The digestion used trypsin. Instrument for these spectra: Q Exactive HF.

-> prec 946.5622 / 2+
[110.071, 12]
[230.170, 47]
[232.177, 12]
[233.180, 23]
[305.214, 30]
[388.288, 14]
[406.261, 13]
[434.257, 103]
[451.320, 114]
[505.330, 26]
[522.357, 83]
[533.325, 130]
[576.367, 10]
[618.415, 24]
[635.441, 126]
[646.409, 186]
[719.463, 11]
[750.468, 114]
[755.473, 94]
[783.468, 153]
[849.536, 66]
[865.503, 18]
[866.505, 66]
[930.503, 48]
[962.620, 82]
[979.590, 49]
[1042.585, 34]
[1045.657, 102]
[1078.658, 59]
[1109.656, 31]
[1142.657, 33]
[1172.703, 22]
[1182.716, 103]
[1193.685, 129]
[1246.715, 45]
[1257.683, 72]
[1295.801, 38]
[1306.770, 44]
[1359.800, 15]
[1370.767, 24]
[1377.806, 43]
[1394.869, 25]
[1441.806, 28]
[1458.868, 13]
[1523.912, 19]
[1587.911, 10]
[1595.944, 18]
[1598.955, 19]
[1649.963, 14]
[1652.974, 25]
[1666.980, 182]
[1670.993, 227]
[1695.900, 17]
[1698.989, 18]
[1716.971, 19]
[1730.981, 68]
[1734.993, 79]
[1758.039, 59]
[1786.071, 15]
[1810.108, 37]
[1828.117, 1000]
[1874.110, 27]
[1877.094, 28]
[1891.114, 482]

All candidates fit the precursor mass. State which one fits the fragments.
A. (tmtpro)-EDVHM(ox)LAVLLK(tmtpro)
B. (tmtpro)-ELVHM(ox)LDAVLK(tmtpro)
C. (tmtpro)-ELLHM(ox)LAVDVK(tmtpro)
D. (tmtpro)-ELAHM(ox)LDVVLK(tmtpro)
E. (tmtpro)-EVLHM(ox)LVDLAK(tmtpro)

Candidate E.

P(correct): 99%
Marked peaks:
imm. H 110.07
whole tag 305.21
a1 406.26
b1 434.26
y1 451.32
a2 505.33
y2 522.36
b2 533.33
a3 618.42
y3 635.44
b3 646.41
y4 750.47
a4 755.47
b4 783.47
y5 849.54
b5-CH4SO 866.51
b5 930.50
y6 962.62
b6-CH4SO 979.59
y7-CH4SO 1045.66
b7-CH4SO 1078.66
y7 1109.66
b7 1142.66
y8-CH4SO 1182.72
b8-CH4SO 1193.69
y8 1246.72
b8 1257.68
y9-CH4SO 1295.80
b9-CH4SO 1306.77
y9 1359.80
b9 1370.77
b10-CH4SO 1377.81
y10-CH4SO 1394.87
b10 1441.81
y10 1458.87